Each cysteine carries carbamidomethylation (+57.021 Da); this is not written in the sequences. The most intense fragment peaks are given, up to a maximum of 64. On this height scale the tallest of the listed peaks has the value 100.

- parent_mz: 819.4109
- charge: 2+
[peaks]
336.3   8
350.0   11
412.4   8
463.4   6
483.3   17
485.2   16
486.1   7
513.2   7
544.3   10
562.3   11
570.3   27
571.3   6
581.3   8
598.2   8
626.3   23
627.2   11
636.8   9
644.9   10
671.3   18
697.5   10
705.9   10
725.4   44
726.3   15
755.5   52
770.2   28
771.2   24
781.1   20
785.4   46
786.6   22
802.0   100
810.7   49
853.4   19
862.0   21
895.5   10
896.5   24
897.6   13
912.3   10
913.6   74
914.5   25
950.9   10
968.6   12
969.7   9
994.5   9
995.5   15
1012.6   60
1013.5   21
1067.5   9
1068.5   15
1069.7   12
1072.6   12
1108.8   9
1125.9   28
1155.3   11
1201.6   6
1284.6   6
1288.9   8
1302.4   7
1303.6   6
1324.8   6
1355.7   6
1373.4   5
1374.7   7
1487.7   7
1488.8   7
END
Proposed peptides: {"AYDYLVQNTSFANK(+4)": "99%"}
Mods: a SILAC label on K14
Formula: C74H104[2H]4N18O24
Calculated mass: 1636.8035 Da
Protein: Tripeptidyl-peptidase 2 (TPP2, P29144)
Species: Homo sapiens
Observed mass: 1636.807 Da
Matched peaks: 336.3 (y3) | 483.3 (y4) | 570.3 (y5) | 671.3 (y6) | 785.4 (y7) | 913.6 (y8) | 1012.6 (y9) | 644.9 (y11^2) | 350.0 (b3) | 513.2 (b4) | 626.3 (b5) | 725.4 (b6) | 853.4 (b7) | 1068.5 (b9) | 1487.7 (b13) | 994.5 (y9-H2O) | 995.5 (y9-NH3) | 1284.6 (b11-H2O) | 1355.7 (b12-H2O) | 485.2 (a4) | 810.7 (prec-H2O^2) | 571.3 (y5 isotope) | 627.2 (b5 isotope) | 726.3 (b6 isotope) | 914.5 (y8 isotope) | 1013.5 (y9 isotope) | 1488.8 (b13 isotope)

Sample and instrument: The biological material was derived from Homo sapiens. Sample details: strain: Flp-In T-REx 293; material: cells; time: 3 h induction. The digest was prepared with trypsin. Run on LTQ Orbitrap Elite. Fragments were measured at unit resolution, so match them within 0.5 m/z.